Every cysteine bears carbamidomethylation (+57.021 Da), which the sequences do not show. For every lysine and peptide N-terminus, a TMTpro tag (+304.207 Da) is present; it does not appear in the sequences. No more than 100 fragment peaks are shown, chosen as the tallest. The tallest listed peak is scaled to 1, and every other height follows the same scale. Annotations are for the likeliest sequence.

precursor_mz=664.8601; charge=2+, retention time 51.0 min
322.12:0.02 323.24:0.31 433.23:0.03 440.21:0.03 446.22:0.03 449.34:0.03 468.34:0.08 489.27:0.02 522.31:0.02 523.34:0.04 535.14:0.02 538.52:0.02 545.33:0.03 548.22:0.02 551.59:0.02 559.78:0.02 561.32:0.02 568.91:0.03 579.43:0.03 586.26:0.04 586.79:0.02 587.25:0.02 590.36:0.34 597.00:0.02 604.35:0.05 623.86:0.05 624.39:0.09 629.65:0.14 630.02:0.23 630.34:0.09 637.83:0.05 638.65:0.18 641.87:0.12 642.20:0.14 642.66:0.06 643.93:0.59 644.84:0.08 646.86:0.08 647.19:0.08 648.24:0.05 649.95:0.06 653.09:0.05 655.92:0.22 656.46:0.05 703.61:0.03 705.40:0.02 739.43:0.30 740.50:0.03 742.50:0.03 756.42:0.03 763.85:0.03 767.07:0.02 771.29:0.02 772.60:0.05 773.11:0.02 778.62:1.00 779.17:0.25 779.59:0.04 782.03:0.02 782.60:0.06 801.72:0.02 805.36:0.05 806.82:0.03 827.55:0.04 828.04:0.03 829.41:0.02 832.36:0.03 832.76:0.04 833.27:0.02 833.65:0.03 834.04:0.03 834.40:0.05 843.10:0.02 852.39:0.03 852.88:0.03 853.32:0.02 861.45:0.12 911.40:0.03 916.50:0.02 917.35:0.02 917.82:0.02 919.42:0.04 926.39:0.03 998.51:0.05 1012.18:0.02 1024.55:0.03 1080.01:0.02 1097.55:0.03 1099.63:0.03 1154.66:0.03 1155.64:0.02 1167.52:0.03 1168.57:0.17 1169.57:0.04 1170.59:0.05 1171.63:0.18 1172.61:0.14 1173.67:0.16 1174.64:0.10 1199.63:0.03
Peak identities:
mz,ion
489.27,y5
590.36,y6 +T
705.40,y7 +D
861.45,y9 +GV
468.34,b1 +Y
624.39,b3 +GV
739.43,b4 +D
998.51,b7 +TSA
1097.55,b8 +V
1154.66,b9 +G
655.92,precursor-H2O 2+
740.50,b4 iso1
1155.64,b9 iso1
Proposed sequence: YGVDTSAVGR, 0.90
Modified residues: only the fixed ones; Monoisotopic mass: 1327.7057 Da; Error: -0.0 ppm; Intensity explained: 18%; Bonds covered: 7 of 9; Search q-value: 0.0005; Protein's organism: Streptomyces formicae

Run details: Biological source: Streptomyces formicae. The sample: material: whole-cell biomass; medium: SFM agar; time: 5 days growth. Digested with trypsin. The peptide ions were fragmented by CID; the mass spectrometer was Orbitrap Eclipse. Fragment tolerance: 0.5 m/z.